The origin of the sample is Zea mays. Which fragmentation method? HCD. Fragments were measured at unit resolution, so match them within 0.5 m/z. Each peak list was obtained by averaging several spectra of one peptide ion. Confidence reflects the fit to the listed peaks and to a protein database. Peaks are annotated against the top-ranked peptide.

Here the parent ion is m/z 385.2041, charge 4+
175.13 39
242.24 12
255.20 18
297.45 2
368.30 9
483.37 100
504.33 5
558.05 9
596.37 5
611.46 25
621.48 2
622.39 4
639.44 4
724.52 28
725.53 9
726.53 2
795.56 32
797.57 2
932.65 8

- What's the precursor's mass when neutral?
  It is 1536.787 Da, since (m/z − 1.00728) × 4 gives that value.

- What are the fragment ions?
  175.13 = y(1); 483.37 = y(4); 611.46 = y(5); 724.52 = y(6); 795.56 = y(7); 932.65 = y(8); 255.20 = y(2)-NH3; 368.30 = y(3)-H2O; 242.24 = y(4) 2+ or y(6) 3+; 725.53 = y(6) isotope

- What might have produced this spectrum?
  1. FPDM(ox)VHALKPNPR (confident)

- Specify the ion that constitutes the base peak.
  m/z: 483.37 | Ion: y(4) | Description: the last 4 residues (PNPR), charge 1+